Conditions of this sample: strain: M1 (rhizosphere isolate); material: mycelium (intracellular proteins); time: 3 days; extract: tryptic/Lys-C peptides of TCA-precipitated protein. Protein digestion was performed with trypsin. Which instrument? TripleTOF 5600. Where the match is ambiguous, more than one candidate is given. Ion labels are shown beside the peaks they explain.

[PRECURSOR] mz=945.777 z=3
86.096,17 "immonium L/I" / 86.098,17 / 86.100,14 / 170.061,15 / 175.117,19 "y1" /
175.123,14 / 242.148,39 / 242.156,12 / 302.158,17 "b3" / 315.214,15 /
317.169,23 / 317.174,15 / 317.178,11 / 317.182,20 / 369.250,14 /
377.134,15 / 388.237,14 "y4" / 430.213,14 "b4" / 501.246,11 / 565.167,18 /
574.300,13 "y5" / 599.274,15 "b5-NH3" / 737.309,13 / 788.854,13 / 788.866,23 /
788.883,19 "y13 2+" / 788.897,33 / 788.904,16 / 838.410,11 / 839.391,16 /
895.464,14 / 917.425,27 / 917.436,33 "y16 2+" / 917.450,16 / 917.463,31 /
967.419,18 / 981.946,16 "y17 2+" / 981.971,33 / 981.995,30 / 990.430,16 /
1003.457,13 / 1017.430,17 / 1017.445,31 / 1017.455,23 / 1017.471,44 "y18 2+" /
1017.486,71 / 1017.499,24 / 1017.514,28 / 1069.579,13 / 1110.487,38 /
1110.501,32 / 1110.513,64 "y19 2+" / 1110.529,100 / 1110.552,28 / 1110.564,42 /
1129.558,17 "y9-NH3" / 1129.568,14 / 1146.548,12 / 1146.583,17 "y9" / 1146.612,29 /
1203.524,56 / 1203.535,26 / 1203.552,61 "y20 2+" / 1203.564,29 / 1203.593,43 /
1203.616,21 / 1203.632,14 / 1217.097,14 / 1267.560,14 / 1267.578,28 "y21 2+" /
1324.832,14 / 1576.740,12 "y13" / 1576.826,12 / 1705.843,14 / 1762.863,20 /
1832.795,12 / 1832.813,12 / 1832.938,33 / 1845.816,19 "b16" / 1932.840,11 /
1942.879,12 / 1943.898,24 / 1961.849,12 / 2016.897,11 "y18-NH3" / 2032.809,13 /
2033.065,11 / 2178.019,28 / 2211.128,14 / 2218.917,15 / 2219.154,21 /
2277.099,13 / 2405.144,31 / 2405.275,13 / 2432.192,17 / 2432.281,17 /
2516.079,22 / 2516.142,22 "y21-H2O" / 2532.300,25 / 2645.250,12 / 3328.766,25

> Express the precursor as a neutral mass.
M = (m/z − 1.00728) × 3 = 2834.309 Da.

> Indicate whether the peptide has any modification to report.
No, none.

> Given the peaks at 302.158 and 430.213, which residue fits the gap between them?
The spacing of 128.055 matches glutamine (Q), whose residue mass is 128.059.

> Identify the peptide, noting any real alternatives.
GMIQWWAEGAEPAFDRWTEWAAAR (near certain)